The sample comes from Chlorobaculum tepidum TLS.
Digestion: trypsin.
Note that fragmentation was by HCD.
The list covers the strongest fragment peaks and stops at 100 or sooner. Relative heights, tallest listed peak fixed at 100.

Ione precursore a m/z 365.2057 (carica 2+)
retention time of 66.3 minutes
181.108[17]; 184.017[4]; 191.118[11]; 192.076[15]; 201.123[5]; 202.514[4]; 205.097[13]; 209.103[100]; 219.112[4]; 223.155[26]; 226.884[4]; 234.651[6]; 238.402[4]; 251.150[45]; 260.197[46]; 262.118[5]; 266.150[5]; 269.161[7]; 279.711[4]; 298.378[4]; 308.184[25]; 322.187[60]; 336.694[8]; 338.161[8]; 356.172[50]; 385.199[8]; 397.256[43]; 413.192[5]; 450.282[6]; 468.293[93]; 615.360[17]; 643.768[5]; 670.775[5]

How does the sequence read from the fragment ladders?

Precursor (2+) at m/z 365.2057: neutral mass 728.397 Da.

y series (read from the C-terminus; start 19.018, water plus a proton):
y2 260.197: +241.179 = tentatively K + L/I, order unknown
y3 397.256: +137.059 = H
y4 468.293: +71.037 = A
y5 615.360: +147.067 = F
The gap from the last y ion to the whole peptide (MH+) is 114.04, which corresponds to tentatively N, or G + G

The steps fix [114.04]FAH[241.179], where a mass stands for residues that they leave open.

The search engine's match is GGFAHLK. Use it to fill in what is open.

114.04 Da is GG, whose residues add up to 114.043.
241.179 Da is LK, whose residues add up to 241.179.
Whole peptide: calculated 728.397 Da, measured 728.397.

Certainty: 0.99
Peak annotations:
y2: 260.197
y3: 397.256
y4: 468.293
y4(2+): 234.651
y5: 615.360
y5(2+): 308.184
y6(2+): 336.694
b3: 262.118
y4-H2O: 450.282
internal-AHL: 322.187
internal-FAH: 356.172
internal-GFAH: 413.192